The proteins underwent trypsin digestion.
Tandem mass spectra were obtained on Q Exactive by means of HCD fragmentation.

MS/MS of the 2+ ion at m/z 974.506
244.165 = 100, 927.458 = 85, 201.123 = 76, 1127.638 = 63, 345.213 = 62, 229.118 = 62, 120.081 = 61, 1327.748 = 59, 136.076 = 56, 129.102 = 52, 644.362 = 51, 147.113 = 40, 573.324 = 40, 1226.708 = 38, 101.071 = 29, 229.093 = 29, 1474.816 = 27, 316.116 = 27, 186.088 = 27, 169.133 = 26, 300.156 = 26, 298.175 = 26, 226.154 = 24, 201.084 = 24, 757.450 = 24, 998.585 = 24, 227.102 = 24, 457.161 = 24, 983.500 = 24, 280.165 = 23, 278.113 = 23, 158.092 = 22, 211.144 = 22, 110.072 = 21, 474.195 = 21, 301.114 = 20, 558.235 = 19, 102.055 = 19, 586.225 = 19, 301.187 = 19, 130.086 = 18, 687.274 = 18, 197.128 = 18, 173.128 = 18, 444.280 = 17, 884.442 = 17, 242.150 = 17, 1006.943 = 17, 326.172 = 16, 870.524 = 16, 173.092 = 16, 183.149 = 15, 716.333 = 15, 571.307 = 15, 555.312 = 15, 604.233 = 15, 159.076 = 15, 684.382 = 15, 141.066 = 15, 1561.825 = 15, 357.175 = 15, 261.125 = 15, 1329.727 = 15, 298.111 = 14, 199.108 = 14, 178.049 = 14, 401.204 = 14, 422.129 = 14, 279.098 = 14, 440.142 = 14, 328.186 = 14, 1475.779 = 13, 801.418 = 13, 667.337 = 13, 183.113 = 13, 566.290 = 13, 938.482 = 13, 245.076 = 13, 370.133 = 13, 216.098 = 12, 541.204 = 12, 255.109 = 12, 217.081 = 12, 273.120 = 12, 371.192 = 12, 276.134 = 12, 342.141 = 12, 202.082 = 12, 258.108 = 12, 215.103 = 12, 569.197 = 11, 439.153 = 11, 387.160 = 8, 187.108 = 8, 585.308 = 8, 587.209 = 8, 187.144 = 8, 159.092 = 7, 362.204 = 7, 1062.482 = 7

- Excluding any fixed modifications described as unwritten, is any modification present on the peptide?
  Modifications to report: none.

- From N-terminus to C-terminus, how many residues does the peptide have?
  18 residues.

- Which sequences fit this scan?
  GTNNSFTVEQLIAEVTPK 99%

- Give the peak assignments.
  244.165 y2, 1127.638 y10, 345.213 y3, 120.081 imm. F, 1327.748 y12, 129.102 y1-H2O, 644.362 y6, 147.113 y1, 573.324 y5, 1226.708 y11, 101.071 imm. Q, 1474.816 y13, 300.156 AEV internal, 298.175 VTP internal, 226.154 y2-H2O, 757.450 y7, 998.585 y9, 280.165 VTP-H2O internal, 474.195 b5, 102.055 imm. E, 130.086 y1-NH3, 444.280 y4, 870.524 y8, 555.312 y5-H2O, 604.233 b6-NH3, 159.076 b2, 141.066 b2-H2O, 357.175 VEQ internal, 401.204 AEVT internal, 328.186 y3-NH3, 370.133 b4-NH3, 255.109 b3-H2O, 273.120 b3, 371.192 EQL internal, 387.160 b4